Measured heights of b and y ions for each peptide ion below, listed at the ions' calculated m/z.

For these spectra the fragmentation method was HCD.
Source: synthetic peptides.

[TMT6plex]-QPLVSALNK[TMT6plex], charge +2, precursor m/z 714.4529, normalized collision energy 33
moz=358.2288, abundance=100, id=b1
moz=376.2757, abundance=12, id=y1
moz=455.2816, abundance=2, id=b2
moz=490.3187, abundance=14, id=y2
moz=535.8422, abundance=6, id=y8++
moz=568.3656, abundance=10, id=b3
moz=603.4027, abundance=9, id=y3
moz=667.4340, abundance=12, id=b4
moz=674.4398, abundance=7, id=y4
moz=754.4661, abundance=4, id=b5
moz=761.4719, abundance=23, id=y5
moz=825.5032, abundance=4, id=b6
moz=860.5403, abundance=9, id=y6
moz=938.5872, abundance=3, id=b7
moz=973.6243, abundance=2, id=y7
moz=1052.6301, abundance=2, id=b8
moz=1070.6771, abundance=42, id=y8

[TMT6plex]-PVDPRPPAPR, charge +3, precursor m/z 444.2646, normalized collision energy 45
moz=175.1190, abundance=39, id=y1
moz=220.6344, abundance=6, id=y4++
moz=269.1608, abundance=14, id=y5++
moz=272.1717, abundance=16, id=y2
moz=327.2230, abundance=4, id=b1
moz=343.2088, abundance=6, id=y3
moz=347.2114, abundance=5, id=y6++
moz=395.7378, abundance=27, id=y7++
moz=426.2914, abundance=24, id=b2
moz=440.2616, abundance=44, id=y4
moz=537.3143, abundance=100, id=y5
moz=541.3184, abundance=62, id=b3

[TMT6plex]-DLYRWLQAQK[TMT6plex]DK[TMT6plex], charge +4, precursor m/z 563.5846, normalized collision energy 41
moz=345.1971, abundance=56, id=b1
moz=376.2757, abundance=100, id=y1
moz=389.2265, abundance=42, id=b4++
moz=424.7839, abundance=15, id=y3++
moz=458.2812, abundance=49, id=b2
moz=482.2661, abundance=8, id=b5++
moz=488.8132, abundance=22, id=y4++
moz=491.3027, abundance=24, id=y2
moz=524.3318, abundance=54, id=y5++
moz=538.8082, abundance=5, id=b6++
moz=544.3313, abundance=3, id=y9+++
moz=588.3611, abundance=61, id=y6++
moz=598.6857, abundance=5, id=y10+++
moz=602.8375, abundance=14, id=b7++
moz=621.3445, abundance=29, id=b3
moz=626.0209, abundance=34, id=b11+++
moz=636.3804, abundance=54, id=y11+++
moz=638.3560, abundance=15, id=b8++
moz=644.9031, abundance=36, id=y7++
moz=702.3853, abundance=5, id=b9++
moz=737.9427, abundance=19, id=y8++
moz=777.4457, abundance=3, id=b4
moz=848.5605, abundance=3, id=y3
moz=963.5250, abundance=5, id=b5

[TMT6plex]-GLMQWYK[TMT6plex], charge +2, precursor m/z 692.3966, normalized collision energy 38
moz=287.1917, abundance=70, id=b1
moz=376.2757, abundance=100, id=y1
moz=400.2757, abundance=97, id=b2
moz=531.3162, abundance=71, id=b3
moz=539.3391, abundance=83, id=y2
moz=659.3748, abundance=100, id=b4
moz=725.4184, abundance=52, id=y3
moz=845.4541, abundance=35, id=b5
moz=853.4769, abundance=23, id=y4
moz=984.5175, abundance=19, id=y5
moz=1008.5175, abundance=13, id=b6
moz=1097.6016, abundance=6, id=y6

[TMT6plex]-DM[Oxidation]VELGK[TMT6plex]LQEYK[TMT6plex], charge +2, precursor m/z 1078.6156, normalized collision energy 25
moz=345.1971, abundance=12, id=b1
moz=376.2757, abundance=21, id=y1
moz=492.2325, abundance=6, id=b2
moz=539.3391, abundance=31, id=y2
moz=591.3010, abundance=10, id=b3
moz=662.4055, abundance=6, id=y7++
moz=668.3817, abundance=11, id=y3
moz=718.9475, abundance=15, id=y8++
moz=720.3436, abundance=17, id=b4
moz=783.4688, abundance=7, id=y9++
moz=796.4402, abundance=17, id=y4
moz=809.4498, abundance=10, id=b10++
moz=833.4276, abundance=17, id=b5
moz=890.9814, abundance=15, id=b11++
moz=906.5207, abundance=100, id=y11++
moz=909.5243, abundance=13, id=y5
moz=1247.7070, abundance=7, id=b7
moz=1323.8037, abundance=20, id=y7
moz=1360.7910, abundance=9, id=b8
moz=1436.8877, abundance=18, id=y8
moz=1488.8496, abundance=6, id=b9
moz=1565.9303, abundance=9, id=y9
moz=1617.8922, abundance=12, id=b10
moz=1780.9556, abundance=6, id=b11
moz=1812.0342, abundance=5, id=y11

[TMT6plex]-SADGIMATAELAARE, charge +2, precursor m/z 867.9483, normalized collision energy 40
moz=148.0604, abundance=11, id=y1
moz=304.1616, abundance=9, id=y2
moz=317.2022, abundance=44, id=b1
moz=375.1987, abundance=7, id=y3
moz=388.2393, abundance=20, id=b2
moz=446.2358, abundance=14, id=y4
moz=503.2663, abundance=100, id=b3
moz=559.3198, abundance=43, id=y5
moz=560.2878, abundance=53, id=b4
moz=673.3718, abundance=80, id=b5
moz=688.3624, abundance=8, id=y6
moz=759.3995, abundance=11, id=y7
moz=794.4218, abundance=4, id=b14++
moz=804.4123, abundance=42, id=b6
moz=860.4472, abundance=8, id=y8
moz=875.4494, abundance=26, id=b7
moz=931.4843, abundance=12, id=y9
moz=976.4971, abundance=11, id=b8
moz=1047.5342, abundance=10, id=b9
moz=1062.5248, abundance=12, id=y10
moz=1176.5768, abundance=18, id=b10
moz=1232.6304, abundance=54, id=y12
moz=1289.6609, abundance=4, id=b11
moz=1347.6573, abundance=5, id=y13
moz=1418.6945, abundance=5, id=y14

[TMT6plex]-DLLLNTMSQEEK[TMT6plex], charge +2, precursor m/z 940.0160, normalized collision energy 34
moz=345.1971, abundance=65, id=b1
moz=376.2757, abundance=51, id=y1
moz=458.2812, abundance=72, id=b2
moz=505.3183, abundance=35, id=y2
moz=571.3653, abundance=100, id=b3
moz=634.3609, abundance=24, id=y3
moz=684.4493, abundance=59, id=b4
moz=762.4195, abundance=12, id=y4
moz=798.4922, abundance=42, id=b5
moz=849.4515, abundance=42, id=y5
moz=899.5400, abundance=30, id=b6
moz=980.4920, abundance=30, id=y6
moz=1030.5804, abundance=17, id=b7
moz=1081.5397, abundance=26, id=y7
moz=1117.6124, abundance=10, id=b8
moz=1195.5826, abundance=43, id=y8
moz=1245.6710, abundance=5, id=b9
moz=1308.6666, abundance=33, id=y9
moz=1374.7136, abundance=9, id=b10
moz=1421.7507, abundance=16, id=y10
moz=1503.7562, abundance=6, id=b11
moz=1534.8348, abundance=8, id=y11

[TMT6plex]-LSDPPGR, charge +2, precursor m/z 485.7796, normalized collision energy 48
moz=175.1190, abundance=66, id=y1
moz=232.1404, abundance=6, id=y2
moz=329.1932, abundance=19, id=y3
moz=343.2543, abundance=15, id=b1
moz=426.2459, abundance=100, id=y4
moz=430.2863, abundance=11, id=b2
moz=545.3132, abundance=46, id=b3

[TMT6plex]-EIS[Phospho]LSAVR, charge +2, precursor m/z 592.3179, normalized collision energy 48
moz=175.1190, abundance=100, id=y1
moz=274.1874, abundance=6, id=y2
moz=345.2245, abundance=7, id=y3
moz=359.2128, abundance=41, id=b1
moz=432.2565, abundance=7, id=y4
moz=472.2969, abundance=17, id=b2
moz=545.3406, abundance=6, id=y5

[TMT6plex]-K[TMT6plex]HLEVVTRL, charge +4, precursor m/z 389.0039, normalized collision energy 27
moz=242.1672, abundance=8, id=b2+++
moz=244.6632, abundance=2, id=y4++
moz=279.8619, abundance=5, id=b3+++
moz=288.2030, abundance=1, id=y2
moz=294.2177, abundance=6, id=b1++
moz=322.8761, abundance=35, id=b4+++
moz=355.8989, abundance=5, id=b5+++
moz=362.7471, abundance=100, id=b2++
moz=389.2507, abundance=51, id=y3
moz=419.2892, abundance=27, id=b3++
moz=483.8105, abundance=59, id=b4++
moz=488.3191, abundance=40, id=y4
moz=533.3447, abundance=15, id=b5++
moz=587.3875, abundance=30, id=y5
moz=716.4301, abundance=9, id=y6

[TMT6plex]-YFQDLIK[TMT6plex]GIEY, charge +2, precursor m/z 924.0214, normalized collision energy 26
moz=393.2336, abundance=15, id=b1
moz=540.3019, abundance=7, id=b2
moz=683.9104, abundance=44, id=b7++
moz=712.4211, abundance=15, id=b8++
moz=768.9631, abundance=67, id=b9++
moz=783.3875, abundance=48, id=b4
moz=833.4844, abundance=100, id=b10++
moz=838.4872, abundance=26, id=y5
moz=896.4716, abundance=19, id=b5
moz=951.5712, abundance=15, id=y6
moz=1009.5556, abundance=19, id=b6
moz=1064.6553, abundance=48, id=y7
moz=1179.6823, abundance=15, id=y8
moz=1307.7408, abundance=7, id=y9
moz=1454.8092, abundance=22, id=y10

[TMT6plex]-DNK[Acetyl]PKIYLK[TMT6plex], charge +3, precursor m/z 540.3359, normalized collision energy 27
moz=326.7152, abundance=3, id=y3++
moz=376.2757, abundance=75, id=y1
moz=427.7503, abundance=19, id=b5++
moz=484.2923, abundance=17, id=b6++
moz=489.3598, abundance=97, id=y2
moz=565.8240, abundance=15, id=b7++
moz=622.3660, abundance=3, id=b8++
moz=652.4232, abundance=100, id=y3
moz=765.5072, abundance=24, id=y4

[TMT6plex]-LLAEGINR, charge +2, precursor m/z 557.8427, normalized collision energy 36
moz=175.1190, abundance=54, id=y1
moz=289.1619, abundance=5, id=y2
moz=343.2543, abundance=39, id=b1
moz=402.2459, abundance=3, id=y3
moz=456.3383, abundance=33, id=b2
moz=459.2674, abundance=45, id=y4
moz=527.3754, abundance=35, id=b3
moz=588.3100, abundance=8, id=y5
moz=656.4180, abundance=39, id=b4
moz=659.3471, abundance=29, id=y6
moz=713.4395, abundance=100, id=b5
moz=772.4312, abundance=55, id=y7
moz=826.5236, abundance=22, id=b6

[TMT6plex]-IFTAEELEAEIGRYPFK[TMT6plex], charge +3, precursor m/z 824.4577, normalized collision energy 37
moz=310.7021, abundance=8, id=y3++
moz=343.2543, abundance=100, id=b1
moz=376.2757, abundance=56, id=y1
moz=490.3227, abundance=34, id=b2
moz=498.7950, abundance=6, id=y6++
moz=523.3442, abundance=17, id=y2
moz=555.3371, abundance=55, id=y7++
moz=591.3704, abundance=22, id=b3
moz=620.3969, abundance=91, id=y3
moz=655.3770, abundance=70, id=y9++
moz=662.4075, abundance=25, id=b4
moz=719.8983, abundance=9, id=y10++
moz=776.4402, abundance=23, id=y11++
moz=783.4603, abundance=50, id=y4
moz=791.4501, abundance=42, id=b5
moz=840.9615, abundance=19, id=y12++
moz=844.9565, abundance=38, id=b13++
moz=905.4828, abundance=13, id=y13++
moz=920.4927, abundance=67, id=b6
moz=926.4882, abundance=8, id=b14++
moz=941.0014, abundance=24, id=y14++
moz=991.5253, abundance=46, id=y15++
moz=996.5828, abundance=18, id=y6
moz=1033.5768, abundance=27, id=b7
moz=1048.5487, abundance=10, id=b16++
moz=1065.0594, abundance=88, id=y16++
moz=1162.6193, abundance=34, id=b8
moz=1233.6565, abundance=15, id=b9
moz=1309.7466, abundance=19, id=y9
moz=1362.6990, abundance=21, id=b10
moz=1438.7892, abundance=12, id=y10
moz=1551.8733, abundance=9, id=y11